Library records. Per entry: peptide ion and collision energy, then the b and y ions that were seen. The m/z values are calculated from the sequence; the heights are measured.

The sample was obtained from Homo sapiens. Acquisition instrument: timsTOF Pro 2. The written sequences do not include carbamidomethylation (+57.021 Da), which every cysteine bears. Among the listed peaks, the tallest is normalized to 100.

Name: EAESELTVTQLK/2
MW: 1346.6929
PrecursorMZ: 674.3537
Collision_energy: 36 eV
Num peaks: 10
388.255 64 y3
417.162 94 b4
489.303 60 y4
546.204 76 b5
588.372 61 y5
689.419 69 y6
802.503 100 y7
960.452 82 b9
1018.578 37 y9
1147.620 80 y10

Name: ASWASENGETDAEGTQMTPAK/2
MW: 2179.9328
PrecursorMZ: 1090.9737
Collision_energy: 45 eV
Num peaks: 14
315.203 100 y3
416.250 47 y4
547.291 83 y5
632.267 67 b6
675.349 47 y6
746.310 40 b7
803.332 37 b8
833.419 88 y8
932.374 64 b9
962.461 57 y9
1033.422 40 b10
1033.498 61 y10
1249.573 33 y12
1435.637 60 y14

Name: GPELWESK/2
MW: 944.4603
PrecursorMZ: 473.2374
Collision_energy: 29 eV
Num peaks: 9
234.145 82 y2
284.124 100 b3
363.187 64 y3
397.208 99 b4
549.267 87 y4
662.351 65 y5
712.330 73 b6
791.393 59 y6
799.362 63 b7

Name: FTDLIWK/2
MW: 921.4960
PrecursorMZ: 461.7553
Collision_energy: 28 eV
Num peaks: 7
249.123 25 b2
333.192 100 y2
364.150 33 b3
446.276 44 y3
559.360 38 y4
674.387 45 y5
775.435 78 y6

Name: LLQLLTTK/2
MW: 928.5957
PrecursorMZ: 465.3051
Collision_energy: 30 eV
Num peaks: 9
248.160 30 y2
349.208 44 y3
355.234 27 b3
462.292 21 y4
468.318 24 b4
575.376 29 y5
581.402 17 b5
703.435 100 y6
816.519 33 y7

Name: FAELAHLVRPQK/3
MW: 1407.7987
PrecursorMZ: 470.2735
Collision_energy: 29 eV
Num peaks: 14
348.155 57 b3
372.224 36 y3
474.791 41 y8++
528.325 58 y4
531.333 45 y9++
595.854 15 y10++
627.394 59 y5
631.372 52 y11++
631.854 100 b11++
669.336 13 b6
740.478 38 y6
877.537 40 y7
948.574 30 y8
1061.658 19 y9

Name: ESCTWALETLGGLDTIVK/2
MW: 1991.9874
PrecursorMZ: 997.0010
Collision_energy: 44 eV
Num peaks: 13
377.113 80 b3
460.313 43 y4
478.160 54 b4
575.340 100 y5
735.277 50 b6
745.445 42 y7
802.467 67 y8
848.361 35 b7
915.551 60 y9
977.403 56 b8
1016.599 53 y10
1145.641 50 y11
1258.725 61 y12

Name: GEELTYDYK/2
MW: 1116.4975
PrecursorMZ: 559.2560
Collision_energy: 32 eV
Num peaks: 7
310.176 29 y2
316.114 69 b3
425.203 48 y3
588.266 100 y4
689.314 71 y5
802.398 51 y6
931.441 38 y7

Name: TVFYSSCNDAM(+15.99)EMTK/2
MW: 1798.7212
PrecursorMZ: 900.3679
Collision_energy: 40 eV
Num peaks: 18
248.160 52 y2
348.192 100 b3
379.201 29 y3
508.244 81 y4
511.255 91 b4
598.287 62 b5
655.279 14 y5
685.319 37 b6
726.316 5 y6
841.343 33 y7
845.350 50 b7
955.386 48 y8
1074.420 49 b9
1115.417 51 y9
1202.449 53 y10
1289.481 58 y11
1292.492 62 b11
1452.544 64 y12

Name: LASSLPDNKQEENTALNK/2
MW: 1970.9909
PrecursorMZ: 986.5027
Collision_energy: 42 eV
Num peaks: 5
472.277 67 b5
798.399 100 b8
918.453 79 y8
1054.553 70 b10
1312.638 74 b12

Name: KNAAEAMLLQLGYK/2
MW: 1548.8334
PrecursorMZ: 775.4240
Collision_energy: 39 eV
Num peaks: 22
243.145 32 b2
310.176 100 y2
314.182 48 b3
367.198 18 y3
385.219 38 b4
480.282 63 y4
514.262 52 b5
585.299 63 b6
608.340 26 y5
716.340 89 b7
721.424 41 y6
829.424 19 b8
834.508 30 y7
965.549 34 y8
1036.586 40 y9
1070.566 21 b10
1165.629 39 y10
1183.650 34 b11
1236.666 34 y11
1307.703 41 y12
1403.735 22 b13
1421.746 44 y13

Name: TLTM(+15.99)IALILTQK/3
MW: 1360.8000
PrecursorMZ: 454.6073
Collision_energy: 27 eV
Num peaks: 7
376.219 100 y3
463.222 59 b4
489.303 40 y4
602.387 74 y5
715.471 61 y6
786.508 93 y7
899.592 78 y8